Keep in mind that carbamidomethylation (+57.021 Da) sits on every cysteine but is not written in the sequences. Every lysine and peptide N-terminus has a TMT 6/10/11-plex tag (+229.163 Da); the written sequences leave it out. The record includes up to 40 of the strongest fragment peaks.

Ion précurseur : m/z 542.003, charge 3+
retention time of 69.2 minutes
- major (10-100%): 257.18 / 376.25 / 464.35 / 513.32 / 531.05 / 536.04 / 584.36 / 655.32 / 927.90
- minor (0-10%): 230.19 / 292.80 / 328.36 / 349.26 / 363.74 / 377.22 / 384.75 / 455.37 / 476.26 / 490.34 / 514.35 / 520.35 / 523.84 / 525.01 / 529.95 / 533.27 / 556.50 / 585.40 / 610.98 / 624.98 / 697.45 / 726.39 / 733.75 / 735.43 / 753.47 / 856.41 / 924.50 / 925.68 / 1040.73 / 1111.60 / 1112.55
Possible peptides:
- QLGVVALNSHK - 90%
Molecular formula: C67[13C]8H128N18[15N]2O19
Intensity explained: 34%
Backbone bonds with an ion: 3 of 10
Source protein: Ubinuclein-2 (UBN2, Q6ZU65)
Species: Homo sapiens
Precursor neutral mass: 1622.987 Da
Peak assignments:
513.32	y2
376.25	y1
536.04	precursor-H2O 3+
257.18	y2 2+
624.98	b10 2+ or y10-H2O 2+
697.45	y4-NH3
556.50	b9 2+
1111.60	b9
514.35	y2 13C
363.74	b5 2+
377.22	y1 13C
726.39	b5
490.34	y7-H2O 2+
1112.55	b9 13C

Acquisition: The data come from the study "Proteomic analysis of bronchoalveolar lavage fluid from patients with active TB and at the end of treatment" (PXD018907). Organism(s): Homo sapiens. BALF supernatant filtered, concentrated, albumin/IgG depleted, acetone precipitated, FASP trypsin digestion, TMT 10-plex labelling, pooled, C18 StageTip high-pH fractionation (10 fractions); nanoLC C18, Orbitrap Fusion Lumos, positive DDA SPS-MS3. Experimental condition: material: bronchoalveolar lavage fluid supernatant; mixed groups: active TB pretreatment and end of treatment in one TMT set; extract: albumin and IgG depleted, C18 StageTip fractionated peptides; fraction: fraction 10. Digested with trypsin. Spectra were acquired by CID fragmentation; the instrument was Orbitrap Fusion Lumos. Fragments were measured at unit resolution, so match them within 0.5 m/z.